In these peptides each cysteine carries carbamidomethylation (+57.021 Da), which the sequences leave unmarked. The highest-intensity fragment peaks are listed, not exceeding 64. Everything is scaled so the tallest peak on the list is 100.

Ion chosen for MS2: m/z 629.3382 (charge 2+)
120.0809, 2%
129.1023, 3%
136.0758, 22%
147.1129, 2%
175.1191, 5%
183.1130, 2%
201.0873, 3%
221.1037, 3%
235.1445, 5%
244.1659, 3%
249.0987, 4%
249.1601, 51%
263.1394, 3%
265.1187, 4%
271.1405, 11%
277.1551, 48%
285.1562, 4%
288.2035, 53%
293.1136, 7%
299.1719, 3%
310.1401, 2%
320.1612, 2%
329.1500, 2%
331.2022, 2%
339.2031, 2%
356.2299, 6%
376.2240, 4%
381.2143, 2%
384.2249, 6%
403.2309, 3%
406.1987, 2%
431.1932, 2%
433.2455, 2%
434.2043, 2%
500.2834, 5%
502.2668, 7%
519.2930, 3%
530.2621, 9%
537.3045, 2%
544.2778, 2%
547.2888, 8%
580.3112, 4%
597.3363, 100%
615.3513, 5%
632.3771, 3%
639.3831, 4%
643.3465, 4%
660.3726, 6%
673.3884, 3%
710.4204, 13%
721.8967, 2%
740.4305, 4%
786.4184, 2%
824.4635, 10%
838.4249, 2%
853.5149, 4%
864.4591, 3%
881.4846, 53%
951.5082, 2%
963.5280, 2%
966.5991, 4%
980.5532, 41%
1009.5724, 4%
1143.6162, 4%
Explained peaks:
ion	m/z
y1 +K	147.1129
y8	1009.5724
b2 +(-17.03)-QH	249.0987
y1-H2O	129.1023
a2	221.1037
immonium F	120.0809
immonium Y	136.0758
Plausible peptides:
1. (-17.03)-QHPIQIFYTK (possible)
Another precursor seems to contribute: IYVGNLPPDIR (2+), giving y1 175.1191, b2 277.1551, y2 288.2035, b3 376.2240, y3 403.2309, b4 433.2455, y4 500.2834, b5 547.2888, y5 597.3363, b6 660.3726, y6 710.4204, y7 824.4635, y8 881.4846, y9 980.5532, y10 1143.6162

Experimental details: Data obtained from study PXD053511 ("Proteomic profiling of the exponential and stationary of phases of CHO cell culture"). Derived from Cricetulus griseus. Sample conditions: strain: CHO-K1GS (non-antibody producing); material: cell pellet; medium: CD FortiCHO with 4 mM L-glutamine; treatment: cycloheximide before harvest; dose: 100 µg/ml for 5 min; time: 96 h (exponential phase). For digestion, trypsin was used. Fragmentation by HCD; spectra measured on Orbitrap Eclipse.